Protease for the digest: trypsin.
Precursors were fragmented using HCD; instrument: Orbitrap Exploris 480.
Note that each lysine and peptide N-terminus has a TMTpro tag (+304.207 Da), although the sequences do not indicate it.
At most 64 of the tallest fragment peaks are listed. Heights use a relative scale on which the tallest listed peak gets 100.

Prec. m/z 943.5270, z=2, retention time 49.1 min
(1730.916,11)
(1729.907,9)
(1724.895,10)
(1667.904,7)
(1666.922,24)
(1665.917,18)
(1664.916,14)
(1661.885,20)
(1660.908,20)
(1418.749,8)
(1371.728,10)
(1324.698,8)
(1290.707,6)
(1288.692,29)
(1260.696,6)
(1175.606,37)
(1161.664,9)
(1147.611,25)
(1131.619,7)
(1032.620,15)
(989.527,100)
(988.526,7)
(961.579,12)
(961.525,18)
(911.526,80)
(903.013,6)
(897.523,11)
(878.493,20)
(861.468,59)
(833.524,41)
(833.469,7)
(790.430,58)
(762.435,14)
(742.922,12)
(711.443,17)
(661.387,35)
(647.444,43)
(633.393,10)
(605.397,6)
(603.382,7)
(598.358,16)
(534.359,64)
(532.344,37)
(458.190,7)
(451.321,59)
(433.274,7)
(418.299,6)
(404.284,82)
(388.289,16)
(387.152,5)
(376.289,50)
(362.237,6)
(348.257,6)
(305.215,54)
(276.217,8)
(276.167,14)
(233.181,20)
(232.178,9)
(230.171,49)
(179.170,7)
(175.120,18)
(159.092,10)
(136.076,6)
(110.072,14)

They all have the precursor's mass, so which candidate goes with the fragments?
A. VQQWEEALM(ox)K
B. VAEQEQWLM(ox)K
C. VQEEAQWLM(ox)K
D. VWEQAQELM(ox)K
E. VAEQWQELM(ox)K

Candidate C: VQEEAQWLM(ox)K. Totals of matched b and y ions: 8 for A, 9 for B, 12 for C, 6 for D and 6 for E.

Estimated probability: 99%
Labelled peaks:
* 159.092 = imm. W
* 305.215 = cleaved tag
* 376.289 = a1
* 387.152 = int QEE
* 404.284 = b1
* 451.321 = y1
* 458.190 = int QEEA
* 532.344 = b2
* 534.359 = y2-CH4SO
* 598.358 = y2
* 633.393 = a3
* 647.444 = y3-CH4SO
* 661.387 = b3
* 711.443 = y3
* 762.435 = a4
* 790.430 = b4
* 833.469 = a5
* 833.524 = y4-CH4SO
* 861.468 = b5
* 897.523 = y4
* 911.526 = precursor-CH4SO^2+
* 961.525 = a6
* 961.579 = y5-CH4SO
* 989.527 = b6
* 1032.620 = y6-CH4SO
* 1147.611 = a7
* 1161.664 = y7-CH4SO
* 1175.606 = b7
* 1260.696 = a8
* 1288.692 = b8
* 1290.707 = y8-CH4SO
* 1371.728 = b9-CH4SO